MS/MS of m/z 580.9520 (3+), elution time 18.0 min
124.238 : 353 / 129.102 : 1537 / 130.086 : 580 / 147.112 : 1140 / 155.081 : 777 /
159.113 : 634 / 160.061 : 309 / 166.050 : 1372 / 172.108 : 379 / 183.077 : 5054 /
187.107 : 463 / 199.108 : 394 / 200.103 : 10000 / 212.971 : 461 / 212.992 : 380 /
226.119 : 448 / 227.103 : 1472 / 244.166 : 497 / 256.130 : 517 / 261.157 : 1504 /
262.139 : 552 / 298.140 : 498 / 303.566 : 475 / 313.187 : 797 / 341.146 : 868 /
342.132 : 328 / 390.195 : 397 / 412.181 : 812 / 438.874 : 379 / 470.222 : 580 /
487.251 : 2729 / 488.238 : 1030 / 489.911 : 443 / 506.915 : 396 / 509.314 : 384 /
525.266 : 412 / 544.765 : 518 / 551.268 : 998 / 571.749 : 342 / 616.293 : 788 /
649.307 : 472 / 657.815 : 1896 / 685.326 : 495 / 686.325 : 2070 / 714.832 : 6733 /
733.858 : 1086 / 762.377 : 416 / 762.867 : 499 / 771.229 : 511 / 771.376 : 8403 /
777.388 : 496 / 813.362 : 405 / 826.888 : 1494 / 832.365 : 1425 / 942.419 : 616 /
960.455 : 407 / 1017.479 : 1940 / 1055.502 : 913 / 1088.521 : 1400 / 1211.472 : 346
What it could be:
1) AQLGGPEAGKSEQ[+0.9840]PENK: very likely
2) AQLGGPEAGKSEQPEN[+0.9840]K: long shot
The peaks do not settle the modification site.
Monoisotopic mass: 1739.8326 Da; Mass error: +0.9 ppm; Backbone bonds with an ion: 13 of 16; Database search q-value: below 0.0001; From protein: Heat shock protein beta-1 (HSPB1, Q3T149); Position in protein: 185-201; Protein's organism: Bos taurus; Precursor neutral mass: 1739.834 Da; Order not fixed by the main ion series: A1-Q2, P6-E7, S11-E12
Fragment assignments for the first candidate:
129.102 → y1-H2O
130.086 → y1-NH3
147.112 → y1
155.081 → internal GP
172.108 → a2
183.077 → b2-NH3
199.108 → internal PE-CO
200.103 → b2
227.103 → internal PE
261.157 → y2
298.140 → internal PEA
313.187 → b3
341.146 → internal PEN
390.195 → y3
470.222 → y4-NH3
487.251 → y4
544.765 → y10(2+)
616.293 → y5
649.307 → y12-NH3(2+)
657.815 → y12(2+)
686.325 → y13(2+)
714.832 → y14(2+)
762.377 → y15-H2O(2+)
762.867 → y15-NH3(2+)
771.376 → y15(2+)
826.888 → y16-NH3(2+)
832.365 → y7
960.455 → y8
1017.479 → y9
1088.521 → y10

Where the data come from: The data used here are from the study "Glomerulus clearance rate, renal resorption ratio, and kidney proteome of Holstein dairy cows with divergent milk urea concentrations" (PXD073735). This one is from Bos taurus. Proteins were digested with trypsin. Data acquired on Q Exactive HF.